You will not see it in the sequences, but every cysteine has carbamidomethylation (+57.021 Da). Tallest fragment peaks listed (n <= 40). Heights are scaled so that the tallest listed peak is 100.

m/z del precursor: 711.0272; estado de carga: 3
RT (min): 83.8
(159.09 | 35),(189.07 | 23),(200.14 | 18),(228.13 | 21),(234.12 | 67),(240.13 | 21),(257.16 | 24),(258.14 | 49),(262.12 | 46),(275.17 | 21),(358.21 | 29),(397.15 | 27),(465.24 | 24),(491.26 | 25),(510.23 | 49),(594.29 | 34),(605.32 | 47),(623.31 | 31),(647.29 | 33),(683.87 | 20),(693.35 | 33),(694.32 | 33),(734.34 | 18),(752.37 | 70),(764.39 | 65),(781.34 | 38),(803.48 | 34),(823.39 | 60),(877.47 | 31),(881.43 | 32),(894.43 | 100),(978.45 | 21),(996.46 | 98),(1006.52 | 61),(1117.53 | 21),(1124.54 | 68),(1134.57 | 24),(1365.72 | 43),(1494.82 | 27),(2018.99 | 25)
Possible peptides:
  LSGHDIEAAIKDEFSGSVQK [0.99]
Modified residues: none
Chemical formula: C92H147N25O33
Calculated mass: 2130.0593 Da
Error: +0.2 ppm
Share of listed intensity explained: 43%
Labelled peaks: 275.17 -> y2; 605.32 -> y6; 881.43 -> y8; 996.46 -> y9; 1124.54 -> y10; 258.14 -> b3; 510.23 -> b5; 623.31 -> b6; 823.39 -> b8; 894.43 -> b9; 257.16 -> y2-H2O; 978.45 -> y9-H2O; 240.13 -> b3-H2O; 734.34 -> b7-H2O; 397.15 -> internal SGHD

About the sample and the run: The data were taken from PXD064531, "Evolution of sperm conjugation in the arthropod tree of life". Recorded for this sample: organism: Cuerna striata; material: spermatostyles (pooled from several males); extract: SDS-PAGE gel slice, in-gel tryptic digest; fraction: gel slice 3. Digestion: trypsin. The instrument was Orbitrap Fusion Lumos.